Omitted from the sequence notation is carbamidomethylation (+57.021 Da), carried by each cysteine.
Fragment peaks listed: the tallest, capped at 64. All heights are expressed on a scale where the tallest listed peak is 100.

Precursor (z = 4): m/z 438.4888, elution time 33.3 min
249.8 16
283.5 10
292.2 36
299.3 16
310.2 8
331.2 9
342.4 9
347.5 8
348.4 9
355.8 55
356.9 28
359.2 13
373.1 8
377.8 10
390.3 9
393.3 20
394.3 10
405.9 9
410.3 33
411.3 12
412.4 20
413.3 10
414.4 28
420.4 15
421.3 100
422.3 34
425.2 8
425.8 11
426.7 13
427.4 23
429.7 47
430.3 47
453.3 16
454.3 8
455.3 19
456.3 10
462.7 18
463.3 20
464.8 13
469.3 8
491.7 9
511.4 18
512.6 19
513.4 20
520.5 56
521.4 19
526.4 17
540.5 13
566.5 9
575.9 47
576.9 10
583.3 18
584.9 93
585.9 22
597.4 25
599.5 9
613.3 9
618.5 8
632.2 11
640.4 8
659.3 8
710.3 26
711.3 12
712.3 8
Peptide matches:
- GGKVLQEDTLPDLHTK - 99%
Modifications: none; Backbone bonds with an ion: 6 of 15; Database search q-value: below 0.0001; Stretches of unproven order: G1-L5, T9-L10, D12-K16
Peaks accounted for: {"b6^2+": 292.2, "y6^2+": 355.8, "b8^2+": 414.4, "b5": 455.3, "y9^2+": 520.5, "b6": 583.3, "y10^2+": 584.9, "y5": 613.3, "y6": 710.3, "y6 iso1": 711.3}

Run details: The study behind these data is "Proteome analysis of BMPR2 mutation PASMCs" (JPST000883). Origin (species): Mus musculus. Sample details: material: pulmonary artery smooth muscle cells; genotype: BMPR2 mutant, PERK conditional knockout; treatment: hypoxia. Proteins were proteolysed with trypsin. The instrument was Orbitrap Fusion ETD. Fragment m/z values are accurate only to about 0.5.